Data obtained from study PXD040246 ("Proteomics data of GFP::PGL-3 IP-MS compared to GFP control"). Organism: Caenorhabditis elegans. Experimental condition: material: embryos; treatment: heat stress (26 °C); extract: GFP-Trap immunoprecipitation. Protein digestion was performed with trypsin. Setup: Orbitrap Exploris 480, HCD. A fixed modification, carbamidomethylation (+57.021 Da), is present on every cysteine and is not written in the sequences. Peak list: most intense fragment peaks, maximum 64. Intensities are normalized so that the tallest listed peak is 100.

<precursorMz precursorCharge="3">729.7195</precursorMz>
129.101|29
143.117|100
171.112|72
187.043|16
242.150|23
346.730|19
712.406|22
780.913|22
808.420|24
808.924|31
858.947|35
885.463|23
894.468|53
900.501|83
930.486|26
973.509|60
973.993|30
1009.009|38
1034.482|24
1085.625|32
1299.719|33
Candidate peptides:
#1 GIASAATCGVVDGKPIVDLTSR, 0.90
PTMs: only the fixed ones; Share of listed intensity explained: 76%; Bonds covered: 8 of 21; Order not shown by the fragments: G1-I2, S4-A5, C8-V10, V11-D12, G13-K14, P15-R22
Explained peaks: a2 at 143.117 | y8 at 900.501 | b2 at 171.112 | y19^2 at 973.509 | y17^2 at 894.468 | y20^2 at 1009.009 | y16^2 at 858.947 | y12 at 1299.719 | y10 at 1085.625 | y15^2 isotope at 808.924 | y15^2 at 808.420 | b3 at 242.150 | y17-H2O^2 at 885.463